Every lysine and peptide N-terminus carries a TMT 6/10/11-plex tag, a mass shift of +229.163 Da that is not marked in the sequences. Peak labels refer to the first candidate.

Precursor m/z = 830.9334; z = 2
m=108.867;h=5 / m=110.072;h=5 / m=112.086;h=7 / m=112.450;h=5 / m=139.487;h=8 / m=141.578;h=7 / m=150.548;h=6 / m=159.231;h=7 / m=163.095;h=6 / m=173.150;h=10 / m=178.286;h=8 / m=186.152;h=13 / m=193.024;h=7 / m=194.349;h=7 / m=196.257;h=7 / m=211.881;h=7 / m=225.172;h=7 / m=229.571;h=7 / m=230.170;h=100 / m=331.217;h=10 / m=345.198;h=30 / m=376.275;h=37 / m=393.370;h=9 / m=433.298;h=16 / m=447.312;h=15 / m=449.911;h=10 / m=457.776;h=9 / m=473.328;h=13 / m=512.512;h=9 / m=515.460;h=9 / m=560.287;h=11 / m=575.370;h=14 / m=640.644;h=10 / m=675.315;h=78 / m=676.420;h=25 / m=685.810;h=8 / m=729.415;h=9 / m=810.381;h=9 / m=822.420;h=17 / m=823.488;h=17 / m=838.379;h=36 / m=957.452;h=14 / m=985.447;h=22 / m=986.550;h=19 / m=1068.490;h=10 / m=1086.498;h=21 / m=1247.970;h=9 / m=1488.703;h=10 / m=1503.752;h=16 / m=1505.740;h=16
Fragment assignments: 376.275: y1+, 447.312: y2+, 575.370: y3+, 676.420: y4+, 823.488: y5+, 986.550: y6+, 345.198: b1+, 560.287: b3+, 675.315: b4+, 838.379: b5+, 985.447: b6+, 1086.498: b7+, 1068.490: b7-H2O+, 810.381: a5+, 957.452: a6+, 822.420: parent-NH3++, 230.170: whole tag
Match: DTNDYFTQAK
Match probability: 99%
Formula: C68[13C]8H115N15[15N]2O24
Monoisotopic mass: 1659.8510 Da
Precursor mass error: +0.8 ppm
Intensity explained: 62%
Backbone bonds with an ion: 8 of 9

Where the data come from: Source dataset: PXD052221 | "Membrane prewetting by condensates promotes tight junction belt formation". Species of origin: Canis lupus familiaris. Proteins were cut into peptides with trypsin. Data were collected on Orbitrap Fusion Lumos.